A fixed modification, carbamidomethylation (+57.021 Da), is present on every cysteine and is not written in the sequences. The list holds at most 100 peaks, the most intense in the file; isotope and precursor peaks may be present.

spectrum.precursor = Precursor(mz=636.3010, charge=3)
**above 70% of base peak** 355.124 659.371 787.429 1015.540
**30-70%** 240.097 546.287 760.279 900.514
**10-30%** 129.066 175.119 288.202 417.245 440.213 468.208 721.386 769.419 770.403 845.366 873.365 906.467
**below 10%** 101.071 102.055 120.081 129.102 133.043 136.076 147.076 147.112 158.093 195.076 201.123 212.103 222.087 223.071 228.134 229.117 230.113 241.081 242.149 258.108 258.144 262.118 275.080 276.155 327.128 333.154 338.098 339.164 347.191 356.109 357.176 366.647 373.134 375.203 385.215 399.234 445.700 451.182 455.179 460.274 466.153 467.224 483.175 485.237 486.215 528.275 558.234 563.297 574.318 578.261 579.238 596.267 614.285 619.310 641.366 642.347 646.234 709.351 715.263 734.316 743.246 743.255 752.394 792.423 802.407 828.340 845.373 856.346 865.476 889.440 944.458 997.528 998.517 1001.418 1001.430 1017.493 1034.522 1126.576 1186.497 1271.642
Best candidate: CNAHYNLQNAFNLAEK, probability 0.99
Molecular formula: C82H123N25O26S; Calculated mass: 1905.8792 Da; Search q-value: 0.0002; Observed mass: 1905.881 Da; Order not shown by the fragments: C1-N2, A3-H4
Marked peaks:
147.11 → y1
276.16 → y2
347.19 → y3
460.27 → y4
574.32 → y5
721.39 → y6
792.42 → y7
906.47 → y8
1034.52 → y9
275.08 → b2
483.18 → b4
646.23 → b5
760.28 → b6
873.37 → b7
1001.43 → b8
558.23 → b9++
1186.50 → b10
129.10 → y1-H2O
258.14 → y2-H2O
889.44 → y8-NH3
1017.49 → y9-NH3
466.15 → b4-NH3
743.26 → b6-NH3
856.35 → b7-NH3
133.04 → a1
455.18 → a4
845.37 → a7
101.07 → imm(Q)
102.06 → imm(E)
120.08 → imm(F)
136.08 → imm(Y)

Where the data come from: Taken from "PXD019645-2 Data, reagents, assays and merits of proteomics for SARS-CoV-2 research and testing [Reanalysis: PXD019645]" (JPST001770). Proteins were digested with trypsin. Run on Orbitrap Fusion Lumos.